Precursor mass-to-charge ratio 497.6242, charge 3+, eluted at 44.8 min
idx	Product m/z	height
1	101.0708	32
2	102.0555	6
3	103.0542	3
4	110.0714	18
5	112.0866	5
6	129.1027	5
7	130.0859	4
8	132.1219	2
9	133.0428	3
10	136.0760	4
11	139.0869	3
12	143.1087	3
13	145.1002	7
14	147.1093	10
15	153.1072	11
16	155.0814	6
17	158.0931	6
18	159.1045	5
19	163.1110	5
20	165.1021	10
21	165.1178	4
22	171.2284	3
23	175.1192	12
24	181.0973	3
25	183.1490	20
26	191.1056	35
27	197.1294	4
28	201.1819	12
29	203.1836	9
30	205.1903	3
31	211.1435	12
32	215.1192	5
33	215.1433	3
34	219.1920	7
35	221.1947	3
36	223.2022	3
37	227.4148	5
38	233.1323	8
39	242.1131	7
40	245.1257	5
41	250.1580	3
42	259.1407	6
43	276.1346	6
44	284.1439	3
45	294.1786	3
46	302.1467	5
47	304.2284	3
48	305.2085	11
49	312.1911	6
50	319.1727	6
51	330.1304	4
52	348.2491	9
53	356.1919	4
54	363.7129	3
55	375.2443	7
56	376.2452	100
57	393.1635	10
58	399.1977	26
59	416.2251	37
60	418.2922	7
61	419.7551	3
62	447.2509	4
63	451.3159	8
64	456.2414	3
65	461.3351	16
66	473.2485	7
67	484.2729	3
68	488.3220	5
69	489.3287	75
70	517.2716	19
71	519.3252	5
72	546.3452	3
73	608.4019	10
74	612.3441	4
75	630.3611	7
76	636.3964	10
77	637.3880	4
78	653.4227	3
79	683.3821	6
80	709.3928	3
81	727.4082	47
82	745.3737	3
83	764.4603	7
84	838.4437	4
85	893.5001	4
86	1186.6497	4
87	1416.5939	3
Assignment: [iTRAQ8plex]-ALFQPLTPGSR (99%)
Modifications: an iTRAQ 8-plex tag on the N-terminus; Chemical formula: C61[13C]7H111N18[15N]O18; Bond coverage: 9 of 10; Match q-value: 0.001; Taxon: Capra hircus; Observed mass: 1489.851 Da; Order not shown by the fragments: G9-S10
Peak annotations:
mz,ion
376.2452,b1
489.3287,b2
727.4082,y7
416.2251,y4
101.0708,Imm-Q
399.1977,y4-NH3
183.1490,PL-CO internal
517.2716,y5
461.3351,a2
175.1192,y1
211.1435,PL internal
636.3964,b3
608.4019,a3
348.2491,a1
764.4603,b4
630.3611,y6
242.1131,PGS internal
276.1346,FQ internal
259.1407,y5 2+
158.0931,y1-NH3
319.1727,y3
312.1911,PLT internal
155.0814,PG internal
302.1467,y3-NH3
112.0866,Imm-R-NH3
245.1257,y2-NH3
838.4437,y8-NH3
612.3441,y6-H2O
709.3928,y7-H2O
294.1786,PLT-H2O internal

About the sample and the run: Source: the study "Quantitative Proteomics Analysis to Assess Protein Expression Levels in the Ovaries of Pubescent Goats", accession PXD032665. This sample is of Capra hircus origin. Experimental condition: strain: Anhui white goat; material: ovary; itraq mix: prepubertal and pubertal ovaries. Proteolytic enzyme: trypsin. Data acquired on Q Exactive HF.